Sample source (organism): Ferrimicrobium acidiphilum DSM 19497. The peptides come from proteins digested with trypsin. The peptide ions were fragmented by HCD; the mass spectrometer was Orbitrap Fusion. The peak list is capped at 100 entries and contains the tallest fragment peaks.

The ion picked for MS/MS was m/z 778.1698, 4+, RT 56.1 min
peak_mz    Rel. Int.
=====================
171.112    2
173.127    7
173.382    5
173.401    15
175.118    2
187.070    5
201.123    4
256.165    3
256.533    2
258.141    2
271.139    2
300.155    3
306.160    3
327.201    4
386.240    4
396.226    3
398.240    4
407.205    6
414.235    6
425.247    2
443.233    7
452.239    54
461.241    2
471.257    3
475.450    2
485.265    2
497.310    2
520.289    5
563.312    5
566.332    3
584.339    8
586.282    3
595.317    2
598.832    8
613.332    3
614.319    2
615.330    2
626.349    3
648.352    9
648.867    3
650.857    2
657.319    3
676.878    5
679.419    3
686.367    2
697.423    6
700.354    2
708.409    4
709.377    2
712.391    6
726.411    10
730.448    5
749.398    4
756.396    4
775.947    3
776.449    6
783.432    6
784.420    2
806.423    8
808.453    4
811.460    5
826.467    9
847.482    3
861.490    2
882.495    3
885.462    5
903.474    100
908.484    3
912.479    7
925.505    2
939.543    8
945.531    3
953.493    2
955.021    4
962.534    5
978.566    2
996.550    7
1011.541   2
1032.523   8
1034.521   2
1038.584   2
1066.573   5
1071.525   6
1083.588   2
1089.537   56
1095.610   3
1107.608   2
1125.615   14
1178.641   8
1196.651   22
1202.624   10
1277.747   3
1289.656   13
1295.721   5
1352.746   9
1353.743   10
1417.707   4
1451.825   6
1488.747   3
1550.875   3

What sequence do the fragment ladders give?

The precursor at m/z 778.1698, charge 4+, has a neutral mass of 3108.650 Da.

With water plus a proton (19.018) as the starting point, the y ladder from the C-terminus reads:
y1 175.118: +156.100 = R
y2 306.160: +131.042 = M
y3 407.205: +101.045 = T
y4 520.289: +113.084 = L/I
y5 648.352: +128.063 = Q
y6 749.398: +101.046 = T
y7 806.423: +57.025 = G
y8 903.474: +97.051 = P
y9 1032.523: +129.049 = E
y10 1089.537: +57.014 = G
y11 1202.624: +113.087 = L/I
y12 1289.656: +87.032 = S
y13 1417.707: +128.051 = Q
y14 1488.747: +71.040 = A
MH+ exceeds the last y ion by 1620.91, corresponding to an unread stretch

The b series goes from the N-terminus, and its starting value is a proton (1.007):
b2 201.123: +200.116 = a gap that may be L/I + S, or T + V (this step gives no order)
b3 258.141: +57.018 = G
b? 414.235: +156.094 = a gap that may be R, or G + V (this step gives no order)
b? 471.257: +57.022 = G
b? 584.339: +113.082 = L/I
b? 697.423: +113.084 = L/I
b? 826.467: +129.044 = E
b? 939.543: +113.076 = L/I
b? 1125.615: +186.072 = a gap that may be W, or A + D, or E + G (this step gives no order)
b? 1196.651: +71.036 = A
b? 1295.721: +99.070 = V
b? 1352.746: +57.025 = G
b? 1451.825: +99.079 = V
b? 1550.875: +99.050 = V

Given the precursor mass, the b ion at 1550.875 and the y ion at 1488.747 break bonds that are 71.04 apart: A

What the steps support is [gap 200.116]G[gap 156.094]GLLEL[gap 186.072]AVGVVAAQSLGEPGTQLTMR; they leave the rest open. L stands for leucine or isoleucine, which have the same mass.

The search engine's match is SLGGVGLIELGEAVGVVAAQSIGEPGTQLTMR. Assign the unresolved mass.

- SL: calculated 200.116, observed 200.116
- GV: calculated 156.090, observed 156.094
- GE: calculated 186.064, observed 186.072
Peptide mass: 3108.649 Da (calculated).

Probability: 99%
What each peak is:
173.127,a_2
175.118,y_1
187.070,internal-GE
201.123,b_2
256.165,internal-VGV
258.141,b_3
271.139,internal-AAQ
300.155,internal-ELG
306.160,y_2
327.201,internal-LGGV
386.240,a_5
396.226,b_5-H2O
407.205,y_3
414.235,b_5
443.233,y_8-H2O++
452.239,y_8++
471.257,b_6
520.289,y_4
566.332,b_7-H2O
584.339,b_7
648.352,y_5
679.419,b_8-H2O
697.423,b_8
700.354,y_13-H2O++
749.398,y_6
806.423,y_7
808.453,b_9-H2O
826.467,b_9
885.462,y_8-H2O
903.474,y_8
939.543,b_10
978.566,b_11-H2O
1032.523,y_9
1071.525,y_10-H2O
1089.537,y_10
1107.608,b_12-H2O
1125.615,b_12
1178.641,b_13-H2O
1196.651,b_13
1202.624,y_11
1289.656,y_12
1295.721,b_14
1352.746,b_15
1353.743,b_15 13C
1417.707,y_13
1451.825,b_16
1488.747,y_14
1550.875,b_17
Probably mixed in: VALDPATLDGIYAATMSIELLR (3+, m/z 778.42): b_2 171.112, y_6 730.448, y_7 861.490, b_10 953.493, y_8 962.534, b_11 1066.573